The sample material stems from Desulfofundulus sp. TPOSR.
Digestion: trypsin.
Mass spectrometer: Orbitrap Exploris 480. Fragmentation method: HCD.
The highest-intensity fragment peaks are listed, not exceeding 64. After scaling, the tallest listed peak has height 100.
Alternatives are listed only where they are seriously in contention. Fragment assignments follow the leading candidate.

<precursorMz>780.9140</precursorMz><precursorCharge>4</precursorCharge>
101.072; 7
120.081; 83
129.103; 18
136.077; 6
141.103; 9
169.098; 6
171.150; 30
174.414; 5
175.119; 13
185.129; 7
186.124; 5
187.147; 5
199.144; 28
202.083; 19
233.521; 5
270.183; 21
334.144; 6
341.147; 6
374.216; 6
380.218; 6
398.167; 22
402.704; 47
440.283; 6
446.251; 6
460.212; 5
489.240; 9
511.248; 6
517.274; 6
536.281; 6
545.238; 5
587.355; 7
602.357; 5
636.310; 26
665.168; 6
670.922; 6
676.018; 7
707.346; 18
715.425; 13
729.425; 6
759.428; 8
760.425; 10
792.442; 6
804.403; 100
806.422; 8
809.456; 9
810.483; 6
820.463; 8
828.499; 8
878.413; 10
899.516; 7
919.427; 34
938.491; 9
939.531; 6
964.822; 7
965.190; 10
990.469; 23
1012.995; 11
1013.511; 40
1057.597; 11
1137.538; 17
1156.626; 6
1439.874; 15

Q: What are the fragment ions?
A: y(1) at 175.12; y(3) at 374.22; y(4) at 489.24; y(5) at 636.31; y(6) at 707.35; y(7) at 804.40; y(7)^2 at 402.70; y(8) at 919.43; y(8)^2 at 460.21; y(9) at 990.47; y(10) at 1137.54; b(2) at 199.14; b(3) at 270.18; b(5) at 440.28; b(6) at 587.36; b(7) at 715.43; b(8) at 828.50; b(14) at 1439.87; b(8)-H2O at 810.48; a(2) at 171.15; internal PA-CO at 141.10; internal PA at 169.10; internal AL at 185.13; internal GK at 186.12; internal PQD at 341.15; internal GPQD at 398.17; imm(Q) at 101.07; imm(F) at 120.08

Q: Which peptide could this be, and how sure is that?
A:
1) VVALGFQLAEGKLIGPQDFFADPAFDQAR (0.99)

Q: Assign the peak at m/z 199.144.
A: m/z 199.144 is identified as b(2), representing the first 2 residues (VV), charge 1+.

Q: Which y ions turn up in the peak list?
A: y1, y3, y4, y5, y6, y7, y8, y9 and y10.

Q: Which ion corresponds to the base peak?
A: m/z 804.403 is identified as y(7), representing the last 7 residues (PAFDQAR), charge 1+.

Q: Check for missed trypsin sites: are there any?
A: Yes, 1; the enzyme did not cut after K12.